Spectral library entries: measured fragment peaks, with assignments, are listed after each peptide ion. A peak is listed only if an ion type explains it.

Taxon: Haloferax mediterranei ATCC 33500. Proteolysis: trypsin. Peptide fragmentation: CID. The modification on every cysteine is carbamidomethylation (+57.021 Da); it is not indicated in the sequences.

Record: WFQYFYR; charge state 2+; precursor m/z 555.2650
101.0716 17 Imm-Q
120.0817 19 Imm-F
136.0756 14 Imm-Y
159.0915 93 Imm-W
306.1587 100 a(2)+
334.1518 54 b(2)+
485.2522 23 y(3)+
546.7496 91 parent-NH3++
648.3092 34 y(4)+
776.3670 96 y(5)+
923.4391 46 y(6)+
Probability: 0.95

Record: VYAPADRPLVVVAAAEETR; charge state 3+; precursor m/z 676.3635
72.0799 87 Imm-V
136.0764 11 Imm-Y
199.1440 18 internal-VV
235.1447 93 a(2)+
259.0922 13 internal-EE
263.1378 90 b(2)+
330.1533 13 y(6)-NH3++
334.1747 66 b(3)+
405.2068 13 y(3)+
423.7257 9 y(8)++
534.2485 29 y(4)+
591.3393 11 b(11)++
605.2856 24 y(5)+
747.3699 43 y(7)+
798.9431 12 y(15)++
846.4336 21 y(8)+
847.4623 100 y(16)++
882.9796 26 y(17)++
883.4805 43 y(17)++ isotope
964.5128 18 y(18)++
Probability: 0.99